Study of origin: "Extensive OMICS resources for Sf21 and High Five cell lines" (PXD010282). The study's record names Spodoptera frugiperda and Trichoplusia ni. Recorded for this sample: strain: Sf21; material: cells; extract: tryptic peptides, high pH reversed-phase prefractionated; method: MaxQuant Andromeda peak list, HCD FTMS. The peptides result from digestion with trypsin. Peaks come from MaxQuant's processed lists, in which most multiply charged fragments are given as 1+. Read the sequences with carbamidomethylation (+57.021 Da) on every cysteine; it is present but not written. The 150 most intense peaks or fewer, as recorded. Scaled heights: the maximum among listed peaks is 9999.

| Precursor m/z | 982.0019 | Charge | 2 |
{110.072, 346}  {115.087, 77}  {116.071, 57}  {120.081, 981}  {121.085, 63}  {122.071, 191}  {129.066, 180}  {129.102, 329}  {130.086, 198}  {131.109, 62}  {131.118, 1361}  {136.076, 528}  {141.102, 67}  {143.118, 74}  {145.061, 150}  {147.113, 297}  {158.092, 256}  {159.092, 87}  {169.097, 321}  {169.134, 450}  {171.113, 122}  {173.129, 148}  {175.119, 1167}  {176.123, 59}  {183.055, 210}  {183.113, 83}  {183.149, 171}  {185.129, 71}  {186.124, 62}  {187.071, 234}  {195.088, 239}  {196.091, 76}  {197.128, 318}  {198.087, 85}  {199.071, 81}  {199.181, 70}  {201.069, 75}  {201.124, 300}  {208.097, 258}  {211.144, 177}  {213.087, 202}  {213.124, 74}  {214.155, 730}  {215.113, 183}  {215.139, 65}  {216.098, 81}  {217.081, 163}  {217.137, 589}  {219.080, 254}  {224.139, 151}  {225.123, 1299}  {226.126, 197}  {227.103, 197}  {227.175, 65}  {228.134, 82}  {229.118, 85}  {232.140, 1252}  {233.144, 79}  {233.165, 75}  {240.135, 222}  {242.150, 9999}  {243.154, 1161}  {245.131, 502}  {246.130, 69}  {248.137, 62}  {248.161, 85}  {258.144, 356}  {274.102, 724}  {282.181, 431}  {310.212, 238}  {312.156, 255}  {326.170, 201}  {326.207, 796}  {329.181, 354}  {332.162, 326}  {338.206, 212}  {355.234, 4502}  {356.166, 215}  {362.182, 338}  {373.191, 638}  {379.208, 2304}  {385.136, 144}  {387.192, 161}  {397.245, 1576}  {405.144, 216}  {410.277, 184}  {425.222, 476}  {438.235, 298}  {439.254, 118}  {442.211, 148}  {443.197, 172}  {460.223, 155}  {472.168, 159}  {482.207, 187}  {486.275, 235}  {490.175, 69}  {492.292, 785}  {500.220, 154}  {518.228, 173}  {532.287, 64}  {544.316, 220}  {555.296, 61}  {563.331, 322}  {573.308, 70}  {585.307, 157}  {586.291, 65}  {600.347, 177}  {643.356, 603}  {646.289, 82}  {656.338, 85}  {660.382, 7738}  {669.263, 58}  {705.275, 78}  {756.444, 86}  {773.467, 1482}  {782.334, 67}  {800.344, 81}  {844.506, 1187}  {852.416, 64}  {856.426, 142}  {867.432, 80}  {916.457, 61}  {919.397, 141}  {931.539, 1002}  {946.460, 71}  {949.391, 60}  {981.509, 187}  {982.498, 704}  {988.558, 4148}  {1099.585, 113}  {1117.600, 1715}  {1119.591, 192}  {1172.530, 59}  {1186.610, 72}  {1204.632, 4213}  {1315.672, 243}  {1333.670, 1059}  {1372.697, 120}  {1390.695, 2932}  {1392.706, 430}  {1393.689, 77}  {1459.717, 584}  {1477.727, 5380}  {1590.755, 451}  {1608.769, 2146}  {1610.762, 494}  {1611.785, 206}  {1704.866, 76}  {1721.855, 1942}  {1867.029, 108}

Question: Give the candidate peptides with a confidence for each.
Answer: {"IQLMSGESEGSALPAIFGR": "99%"}

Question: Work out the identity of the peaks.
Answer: 175.12 (y1 +R); 232.14 (y2 +G); 379.21 (y3 +F); 492.29 (y4 +I); 563.33 (y5 +A); 660.38 (y6 +P); 773.47 (y7 +L); 844.51 (y8 +A); 931.54 (y9 +S); 988.56 (y10 +G); 1117.60 (y11 +E); 1204.63 (y12 +S); 1333.67 (y13 +E); 1390.70 (y14 +G); 1477.73 (y15 +S); 1608.77 (y16 +M); 1721.86 (y17 +L); 242.15 (b2 +IQ); 355.23 (b3 +L); 486.28 (b4 +M); 573.31 (b5 +S); 158.09 (y1-NH3); 215.11 (y2-NH3); 362.18 (y3-NH3); 643.36 (y6-NH3); 756.44 (y7-NH3); 1099.59 (y11-H2O); 1186.61 (y12-H2O); 1315.67 (y13-H2O); 1372.70 (y14-H2O); 1459.72 (y15-H2O); 1590.76 (y16-H2O); 916.46 (y18-H2O++); 224.14 (b2-H2O); 225.12 (b2-NH3); 338.21 (b3-NH3); 555.30 (b5-H2O); 1172.53 (b12-H2O); 214.16 (a2); 141.10 (internal PA-CO); 145.06 (internal SG); 169.10 (internal PA); 183.15 (internal LP-CO); 185.13 (internal AL); 187.07 (internal GE); 198.09 (internal GSA-H2O); 199.07 (internal ES-H2O); 201.07 (internal MS-H2O); 211.14 (internal LP); 216.10 (internal GSA); 217.08 (internal ES); 217.14 (internal LM-CO); 219.08 (internal MS); 245.13 (internal LM); 274.10 (internal SGE); 282.18 (internal ALP); 329.18 (internal GSAL); 332.16 (internal LMS); 373.19 (internal QLM); 405.14 (internal MSGE); 460.22 (internal QLMS); 120.08 (imm. F); 121.09 (imm. F isotope); 176.12 (y1 isotope); 226.13 (b2-NH3 isotope); 233.14 (y2 isotope); 243.15 (b2 isotope)

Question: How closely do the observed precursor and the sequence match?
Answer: The expected m/z is 982.0013, making the error +0.6 ppm.

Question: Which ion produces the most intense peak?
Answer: The peak at m/z 242.150 belongs to b2, i.e. the first 2 residues (IQ), charge 1+.